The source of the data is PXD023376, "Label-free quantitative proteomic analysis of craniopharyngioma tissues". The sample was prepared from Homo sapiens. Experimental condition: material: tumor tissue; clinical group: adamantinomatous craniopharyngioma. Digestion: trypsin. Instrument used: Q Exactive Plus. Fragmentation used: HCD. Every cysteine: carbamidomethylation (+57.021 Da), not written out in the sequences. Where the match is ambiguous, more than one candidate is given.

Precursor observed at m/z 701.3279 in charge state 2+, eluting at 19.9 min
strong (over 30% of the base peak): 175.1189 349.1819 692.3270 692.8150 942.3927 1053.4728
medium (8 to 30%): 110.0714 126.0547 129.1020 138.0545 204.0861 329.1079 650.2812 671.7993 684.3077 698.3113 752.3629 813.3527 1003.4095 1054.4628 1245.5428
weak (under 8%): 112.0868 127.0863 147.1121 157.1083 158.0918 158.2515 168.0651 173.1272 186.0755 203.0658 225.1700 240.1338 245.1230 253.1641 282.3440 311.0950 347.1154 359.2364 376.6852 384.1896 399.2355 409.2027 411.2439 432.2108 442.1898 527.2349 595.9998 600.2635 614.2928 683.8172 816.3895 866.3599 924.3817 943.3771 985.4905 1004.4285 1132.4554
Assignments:
y1 175.1189
y3 349.1819
y5 650.2812
y7 866.3599
y8 1003.4095
y9 1132.4554
y10 1245.5428
b3 399.2355
b6 752.3629
b6^2 376.6852
b8 1053.4728
b8^2 527.2349
y1-18 157.1083
y1-17 158.0918
y2-17 245.1230
b2-17 253.1641
parent-18^2 692.3270
parent-17^2 692.8150
internal-DS 203.0658
immonium H 110.0714
immonium R-17 112.0868
Sequences that fit:
1) RLEHSEWDSSR | almost certain, 99%
Calculated monoisotopic mass: 1400.6433 Da
Precursor error: -1.5 ppm
Intensity explained: 58%
Bond coverage: 7 of 10
Protein's organism: Homo sapiens
Observed mass: 1400.641 Da
Residues the ladder does not order: S5-E6, W7-D8